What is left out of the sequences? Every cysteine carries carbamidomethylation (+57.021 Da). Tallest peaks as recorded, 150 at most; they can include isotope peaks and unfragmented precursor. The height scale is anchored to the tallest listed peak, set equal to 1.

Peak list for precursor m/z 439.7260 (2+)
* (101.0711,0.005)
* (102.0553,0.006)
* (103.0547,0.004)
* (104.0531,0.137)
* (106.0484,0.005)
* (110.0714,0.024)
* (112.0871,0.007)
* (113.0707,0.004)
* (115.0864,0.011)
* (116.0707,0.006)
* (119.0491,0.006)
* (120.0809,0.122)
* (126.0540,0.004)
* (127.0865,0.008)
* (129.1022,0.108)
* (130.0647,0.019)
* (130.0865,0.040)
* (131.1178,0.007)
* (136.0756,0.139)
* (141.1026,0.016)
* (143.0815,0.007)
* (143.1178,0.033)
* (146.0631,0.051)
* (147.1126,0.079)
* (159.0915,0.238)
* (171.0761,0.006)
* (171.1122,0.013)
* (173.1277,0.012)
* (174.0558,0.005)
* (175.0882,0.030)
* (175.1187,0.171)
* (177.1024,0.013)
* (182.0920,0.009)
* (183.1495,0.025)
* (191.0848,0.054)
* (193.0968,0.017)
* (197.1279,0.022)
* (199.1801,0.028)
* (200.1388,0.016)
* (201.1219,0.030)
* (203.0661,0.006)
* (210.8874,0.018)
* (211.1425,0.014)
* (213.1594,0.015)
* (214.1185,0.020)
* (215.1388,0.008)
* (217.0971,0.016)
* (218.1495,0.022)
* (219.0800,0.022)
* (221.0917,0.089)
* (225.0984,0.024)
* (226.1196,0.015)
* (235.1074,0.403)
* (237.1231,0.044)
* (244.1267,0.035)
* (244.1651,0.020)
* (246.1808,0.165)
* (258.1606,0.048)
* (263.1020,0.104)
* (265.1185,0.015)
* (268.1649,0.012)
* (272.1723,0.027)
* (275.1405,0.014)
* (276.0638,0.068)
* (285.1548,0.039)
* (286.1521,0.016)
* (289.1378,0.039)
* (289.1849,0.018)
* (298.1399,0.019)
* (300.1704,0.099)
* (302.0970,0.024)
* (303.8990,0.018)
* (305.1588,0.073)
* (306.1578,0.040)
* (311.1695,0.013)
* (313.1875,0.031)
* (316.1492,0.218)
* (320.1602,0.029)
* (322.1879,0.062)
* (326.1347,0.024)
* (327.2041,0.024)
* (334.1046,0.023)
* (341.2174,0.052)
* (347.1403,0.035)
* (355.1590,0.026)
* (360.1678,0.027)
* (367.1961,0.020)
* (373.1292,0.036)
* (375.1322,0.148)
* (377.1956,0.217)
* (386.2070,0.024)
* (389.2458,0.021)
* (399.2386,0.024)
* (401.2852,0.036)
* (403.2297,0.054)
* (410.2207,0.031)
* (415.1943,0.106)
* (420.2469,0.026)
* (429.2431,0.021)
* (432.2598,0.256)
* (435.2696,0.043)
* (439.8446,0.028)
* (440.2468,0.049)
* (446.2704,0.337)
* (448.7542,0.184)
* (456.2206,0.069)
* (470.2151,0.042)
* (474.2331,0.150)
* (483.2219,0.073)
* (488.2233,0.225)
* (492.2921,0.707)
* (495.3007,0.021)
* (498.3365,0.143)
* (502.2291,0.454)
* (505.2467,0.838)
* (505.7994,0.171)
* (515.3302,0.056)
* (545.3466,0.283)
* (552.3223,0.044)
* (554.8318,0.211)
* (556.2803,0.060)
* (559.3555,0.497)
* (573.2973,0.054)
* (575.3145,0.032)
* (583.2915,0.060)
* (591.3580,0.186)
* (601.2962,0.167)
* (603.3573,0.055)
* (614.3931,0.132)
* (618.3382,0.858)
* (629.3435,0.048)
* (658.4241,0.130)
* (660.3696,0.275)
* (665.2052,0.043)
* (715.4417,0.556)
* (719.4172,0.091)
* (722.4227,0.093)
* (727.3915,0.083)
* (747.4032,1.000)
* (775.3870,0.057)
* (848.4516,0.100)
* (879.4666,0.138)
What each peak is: y1 at 147.11, y2 at 246.18, y3 at 432.26, y4 at 545.35, y5 at 660.37, y6 at 747.40, b2 at 219.08, b3 at 334.10, y1-H2O at 129.10, y1-NH3 at 130.09, a2 at 191.08, immonium M at 104.05, immonium W at 159.09
Potential peptides:
- MSDLWVK | 0.99
Mods: none | Formula: C40H63N9O11S | Intensity explained: 20% | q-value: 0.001 | Measured neutral mass: 877.437 Da | Order not shown by the fragments: none
Apparently also in the isolation window: IIKDEGAVGLFR (3+), giving y1 at 175.12, y2 at 322.19, y3 at 435.27, y4 at 492.29, y5 at 591.36, y7 at 719.42

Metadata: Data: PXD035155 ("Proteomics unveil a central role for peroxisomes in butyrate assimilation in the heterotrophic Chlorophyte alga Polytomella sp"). The analysed material came from Polytomella sp. SAG 198.80. Recorded for this sample: strain: SAG 198.80; material: cells; medium: HAP medium with acetate (1 gC/L); time: exponential growth phase. Proteolysis: trypsin. Data acquired on Q Exactive HF.